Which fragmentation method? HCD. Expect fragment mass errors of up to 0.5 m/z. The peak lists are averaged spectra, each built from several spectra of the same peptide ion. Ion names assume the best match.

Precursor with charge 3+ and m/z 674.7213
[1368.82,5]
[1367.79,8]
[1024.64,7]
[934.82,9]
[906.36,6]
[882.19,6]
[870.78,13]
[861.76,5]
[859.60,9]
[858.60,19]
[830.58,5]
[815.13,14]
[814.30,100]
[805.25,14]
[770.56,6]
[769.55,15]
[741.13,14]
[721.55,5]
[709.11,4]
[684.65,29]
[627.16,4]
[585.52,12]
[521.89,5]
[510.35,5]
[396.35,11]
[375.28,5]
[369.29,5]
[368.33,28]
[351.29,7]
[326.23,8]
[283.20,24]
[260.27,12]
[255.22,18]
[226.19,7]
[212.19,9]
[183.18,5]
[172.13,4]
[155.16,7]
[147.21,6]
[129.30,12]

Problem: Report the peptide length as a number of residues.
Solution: A total of 20 residues.

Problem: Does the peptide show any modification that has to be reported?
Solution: None to report.

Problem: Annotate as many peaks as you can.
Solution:
y1 +K: 147.21
y2 +L: 260.27
y3 +D: 375.28
y5 +PI: 585.52
y7 +PS: 769.55
y9++ +IH: 510.35
y13++: 709.11
y15++ +PI: 814.30
y16++ +I: 870.78
y17++ +A: 906.36
y18++ +G: 934.82
b2 +GP: 155.16
b3 +G: 212.19
b4 +A: 283.20
b5 +I: 396.35
b18++: 882.19
y15-H2O++: 805.25
y16-H2O++: 861.76
a4: 255.22
a5: 368.33
y7 isotope: 770.56

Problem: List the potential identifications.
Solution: GPGAIPIGRPSIHPSPIDLK
Match confidence: firm

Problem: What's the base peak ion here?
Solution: m/z 814.30 is due to y15++, that is, the last 15 residues (PIGRPSIHPSPIDLK), charge 2+.

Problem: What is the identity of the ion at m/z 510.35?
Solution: The ion y9++ gives the peak at m/z 510.35; it corresponds to the last 9 residues (IHPSPIDLK), charge 2+.

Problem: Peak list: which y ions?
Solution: y1, y2, y3, y5, y7, y9, y13, y15, y16, y17 and y18.

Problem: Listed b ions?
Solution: b2, b3, b4, b5 and b18.